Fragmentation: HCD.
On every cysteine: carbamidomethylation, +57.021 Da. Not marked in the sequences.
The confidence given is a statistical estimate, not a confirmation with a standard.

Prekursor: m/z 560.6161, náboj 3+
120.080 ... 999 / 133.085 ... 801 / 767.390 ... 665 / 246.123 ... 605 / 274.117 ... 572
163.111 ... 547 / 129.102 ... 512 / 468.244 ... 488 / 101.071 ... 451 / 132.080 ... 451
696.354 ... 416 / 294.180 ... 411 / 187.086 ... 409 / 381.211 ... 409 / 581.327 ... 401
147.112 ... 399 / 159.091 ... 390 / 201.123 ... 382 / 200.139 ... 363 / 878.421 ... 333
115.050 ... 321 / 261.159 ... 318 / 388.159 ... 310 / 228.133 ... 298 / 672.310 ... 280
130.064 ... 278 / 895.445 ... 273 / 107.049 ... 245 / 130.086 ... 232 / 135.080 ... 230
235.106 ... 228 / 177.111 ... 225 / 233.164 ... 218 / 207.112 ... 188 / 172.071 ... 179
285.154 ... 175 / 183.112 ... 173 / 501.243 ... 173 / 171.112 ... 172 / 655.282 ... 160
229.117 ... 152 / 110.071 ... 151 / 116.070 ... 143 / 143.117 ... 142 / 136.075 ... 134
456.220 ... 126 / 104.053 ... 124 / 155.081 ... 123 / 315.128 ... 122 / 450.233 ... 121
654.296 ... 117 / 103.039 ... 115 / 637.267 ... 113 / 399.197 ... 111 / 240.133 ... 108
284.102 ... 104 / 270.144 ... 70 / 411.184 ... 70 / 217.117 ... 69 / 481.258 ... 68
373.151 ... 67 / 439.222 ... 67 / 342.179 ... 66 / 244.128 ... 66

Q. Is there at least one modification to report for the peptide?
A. No modifications to list.

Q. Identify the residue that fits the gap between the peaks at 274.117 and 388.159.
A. That is a gap of 114.042, so it matches asparagine (N) (residue mass 114.043).

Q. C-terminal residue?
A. K, lysine.

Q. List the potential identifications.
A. SWNLNGLQADLSSFK
Est. probability: 0.99
Next best: -

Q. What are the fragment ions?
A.
147.112  y1
294.180  y2
381.211  y3
468.244  y4
581.327  y5
696.354  y6
767.390  y7
895.445  y8
274.117  b2
388.159  b3
501.243  b4
672.310  b6
129.102  y1-H2O
130.086  y1-NH3
450.233  y4-H2O
878.421  y8-NH3
439.222  y8-H2O++
654.296  b6-H2O
655.282  b6-NH3
246.123  a2
143.117  GL-CO internal
171.112  GL internal
172.071  NG internal
183.112  LS-H2O internal
200.139  NL-CO internal
201.123  LS internal
207.112  SF-CO internal
228.133  NL internal
229.117  DL internal
235.106  SF internal
285.154  LNG internal
315.128  QAD internal
399.197  NLNG internal
101.071  imm. Q
120.080  imm. F
159.091  imm. W

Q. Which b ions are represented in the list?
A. b2, b3, b4 and b6.